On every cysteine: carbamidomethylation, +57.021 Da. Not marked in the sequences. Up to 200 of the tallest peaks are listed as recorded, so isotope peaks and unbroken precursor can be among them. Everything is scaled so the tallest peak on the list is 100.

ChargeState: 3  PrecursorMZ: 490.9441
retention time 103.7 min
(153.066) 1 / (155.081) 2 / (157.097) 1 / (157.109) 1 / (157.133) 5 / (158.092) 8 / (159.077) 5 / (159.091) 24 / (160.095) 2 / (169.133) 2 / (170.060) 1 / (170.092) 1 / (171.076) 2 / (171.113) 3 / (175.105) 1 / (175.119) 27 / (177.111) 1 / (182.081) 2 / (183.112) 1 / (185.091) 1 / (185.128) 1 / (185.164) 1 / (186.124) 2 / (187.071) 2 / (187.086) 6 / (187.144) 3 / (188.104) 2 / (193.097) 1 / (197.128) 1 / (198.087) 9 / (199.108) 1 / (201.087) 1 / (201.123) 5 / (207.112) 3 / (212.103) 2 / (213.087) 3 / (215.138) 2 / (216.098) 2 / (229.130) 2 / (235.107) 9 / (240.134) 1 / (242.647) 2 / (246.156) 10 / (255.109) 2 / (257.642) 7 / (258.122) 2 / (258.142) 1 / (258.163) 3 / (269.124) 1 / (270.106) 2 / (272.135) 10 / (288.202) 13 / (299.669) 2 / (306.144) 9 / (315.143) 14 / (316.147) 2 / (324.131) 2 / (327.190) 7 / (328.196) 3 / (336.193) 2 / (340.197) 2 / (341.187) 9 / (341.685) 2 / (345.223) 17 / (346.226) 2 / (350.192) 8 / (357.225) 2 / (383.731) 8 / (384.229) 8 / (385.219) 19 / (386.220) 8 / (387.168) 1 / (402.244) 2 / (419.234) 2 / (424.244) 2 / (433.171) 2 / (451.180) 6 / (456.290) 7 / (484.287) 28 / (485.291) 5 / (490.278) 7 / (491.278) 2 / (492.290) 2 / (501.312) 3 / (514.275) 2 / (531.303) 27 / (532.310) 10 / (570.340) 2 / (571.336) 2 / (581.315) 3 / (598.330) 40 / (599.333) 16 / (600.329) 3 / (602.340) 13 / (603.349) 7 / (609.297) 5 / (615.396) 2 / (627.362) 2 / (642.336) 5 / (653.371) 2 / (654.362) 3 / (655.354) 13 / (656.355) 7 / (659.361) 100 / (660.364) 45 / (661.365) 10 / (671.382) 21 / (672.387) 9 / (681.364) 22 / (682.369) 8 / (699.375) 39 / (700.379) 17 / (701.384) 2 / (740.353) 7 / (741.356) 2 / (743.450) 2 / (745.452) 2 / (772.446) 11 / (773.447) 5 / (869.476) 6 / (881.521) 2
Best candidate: RDIVNTLGAWVAR
Match confidence: 0.99
Close rivals: nothing close
Molecular formula: C65H107N21O18
Mass error: +0.1 ppm
Share of listed intensity explained: 75%
Backbone bonds with an ion: 11 of 12
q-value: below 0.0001
From protein: 2,3-bisphosphoglycerate-independent phosphoglycerate mutase (gpmI, Q5LLW1)
Order taken from the database: R1-D2
Fragment matches: 157.109 y1-18, 158.092 y1-17, 159.091 imm. W, 160.095 imm. W 13C, 171.113 internal LG, 175.119 y1, 187.144 internal TL-28, 188.104 internal NT-28, 197.128 internal TL-18, 198.087 internal NT-18, 215.138 internal TL, 216.098 internal NT, 229.130 y2-17, 242.647 b4^2, 246.156 y2, 255.109 b2-17, 257.642 y4-17^2, 258.122 internal AW, 258.142 y4-17^2 13C, 272.135 b2, 299.669 b5^2, 315.143 internal GAW, 316.147 internal GAW 13C, 341.187 b6-18^2, 345.223 y3, 346.226 y3 13C, 350.192 b6^2, 357.225 a3, 385.219 b3, 386.220 b3 13C, 456.290 a4, 484.287 b4, 485.291 b4 13C, 514.275 y4-17, 531.303 y4, 532.310 y4 13C, 598.330 b5, 599.333 b5 13C, 602.340 y5, 603.349 y5 13C, 642.336 y6-17, 659.361 y6, 660.364 y6 13C, 661.365 y6 13C2, 671.382 a6, 672.387 a6 13C, 681.364 b6-18, 682.369 b6-18 13C, 699.375 b6, 700.379 b6 13C, 701.384 b6 13C2, 772.446 y7, 773.447 y7 13C, 869.476 b8

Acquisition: Species listed for the study: Alteromonas macleodii and Ruegeria pomeroyi DSS-3. Protein extracts, tryptic digest; trap and C18 Reprosil-Gold nanoLC column, 190 min formic acid/acetonitrile gradient; Orbitrap Fusion, orbitrap MS1 at 240000 resolution, data-dependent ion-trap MS/MS, label-free. Recorded for this sample: strain: DSS-3; material: cells; medium: acetate. Protease for the digest: trypsin. Tandem mass spectra were obtained on Orbitrap Fusion.